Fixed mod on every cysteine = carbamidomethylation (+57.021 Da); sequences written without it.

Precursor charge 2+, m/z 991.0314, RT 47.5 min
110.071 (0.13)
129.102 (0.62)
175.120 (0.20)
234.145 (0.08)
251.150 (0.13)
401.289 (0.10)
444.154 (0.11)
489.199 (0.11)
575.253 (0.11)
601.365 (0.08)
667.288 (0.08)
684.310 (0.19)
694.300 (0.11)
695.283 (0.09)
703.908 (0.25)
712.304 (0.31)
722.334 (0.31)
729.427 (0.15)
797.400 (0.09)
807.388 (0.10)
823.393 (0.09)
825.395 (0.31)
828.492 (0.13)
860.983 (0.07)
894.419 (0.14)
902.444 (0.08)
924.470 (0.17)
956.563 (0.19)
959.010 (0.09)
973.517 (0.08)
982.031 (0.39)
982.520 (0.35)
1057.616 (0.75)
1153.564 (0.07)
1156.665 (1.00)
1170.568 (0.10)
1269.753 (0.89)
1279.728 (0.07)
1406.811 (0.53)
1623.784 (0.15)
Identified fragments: 110.071 immonium H, 175.120 y1, 251.150 LH internal, 401.289 y3, 444.154 b4-H2O, 575.253 b5, 601.365 y5, 684.310 a6, 694.300 b6-H2O, 695.283 b6-NH3, 703.908 y12(2+), 712.304 b6, 729.427 y6, 797.400 a7, 807.388 b7-H2O, 825.395 b7, 828.492 y7, 860.983 y15(2+), 924.470 b8, 956.563 y8, 982.031 precursor-H2O(2+), 982.520 precursor-NH3(2+), 1057.616 y9, 1153.564 b10, 1156.665 y10, 1269.753 y11, 1406.811 y12
Possible identities:
1) EMSNLHLVTQVQAELLR (99%)
Modified residues: none
Calculated monoisotopic mass: 1980.0462 Da
Error: +1.0 ppm
Bond coverage: 11 of 16

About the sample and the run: The peptide ions were fragmented by HCD. No biological sample was used; the peptides were synthesised.